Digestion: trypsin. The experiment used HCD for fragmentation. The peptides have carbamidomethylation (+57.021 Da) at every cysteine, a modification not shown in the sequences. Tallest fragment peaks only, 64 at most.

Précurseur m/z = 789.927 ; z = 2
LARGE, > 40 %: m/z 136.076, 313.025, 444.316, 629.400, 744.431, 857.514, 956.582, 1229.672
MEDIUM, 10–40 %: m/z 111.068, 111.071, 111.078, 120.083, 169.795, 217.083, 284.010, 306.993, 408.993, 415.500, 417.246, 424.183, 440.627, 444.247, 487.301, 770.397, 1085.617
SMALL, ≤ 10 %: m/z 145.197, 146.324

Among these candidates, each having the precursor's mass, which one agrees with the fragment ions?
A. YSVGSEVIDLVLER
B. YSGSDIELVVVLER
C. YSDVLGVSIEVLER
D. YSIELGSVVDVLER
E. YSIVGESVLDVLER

The answer is A. b and y ions matched to peaks: 7 for A, 2 for B, 1 for C, 1 for D and 2 for E.

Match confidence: 99%
Labelled peaks: 417.246 = y3, 629.400 = y5, 744.431 = y6, 857.514 = y7, 956.582 = y8, 1085.617 = y9, 1229.672 = y11, 217.083 = int(SE), 136.076 = immonium Y